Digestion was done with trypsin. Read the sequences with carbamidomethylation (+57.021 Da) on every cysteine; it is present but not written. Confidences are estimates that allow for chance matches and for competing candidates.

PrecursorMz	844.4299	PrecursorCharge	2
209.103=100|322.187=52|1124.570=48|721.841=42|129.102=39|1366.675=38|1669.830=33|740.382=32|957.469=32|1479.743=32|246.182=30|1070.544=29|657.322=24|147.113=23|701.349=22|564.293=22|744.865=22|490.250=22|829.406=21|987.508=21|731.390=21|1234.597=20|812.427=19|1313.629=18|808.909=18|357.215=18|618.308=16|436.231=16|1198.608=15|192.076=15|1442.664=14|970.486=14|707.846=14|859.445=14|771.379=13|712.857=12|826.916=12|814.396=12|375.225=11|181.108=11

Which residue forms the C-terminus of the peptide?
Residue: lysine (K).

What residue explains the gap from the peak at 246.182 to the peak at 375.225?
gap=129.043; residue=glutamate (E); residue mass=129.043

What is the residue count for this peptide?
The peptide is 14 residues long.

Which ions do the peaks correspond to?
y1-H2O 129.10 | y1 147.11 | a2 181.11 | b2 209.10 | y2 246.18 | b3 322.19 | y3-H2O 357.22 | y3 375.23 | b4 436.23 | y4 490.25 | b5 564.29 | y5 618.31 | b11++ 657.32 | b6 701.35 | b12++ 721.84 | y6 731.39 | y12++ 740.38 | b13++ 771.38 | y13++ 808.91 | b7 829.41 | y7 859.45 | b8 957.47 | y8-NH3 970.49 | y8 987.51 | b9 1070.54 | y9 1124.57 | b10 1198.61 | y10-H2O 1234.60 | b11 1313.63 | y11 1366.68 | b12 1442.66 | y12 1479.74

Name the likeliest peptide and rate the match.
AHLNQHQQLQDEVK (confident)

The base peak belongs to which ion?
m/z 209.103 = b2; the first 2 residues (AH), charge 1+.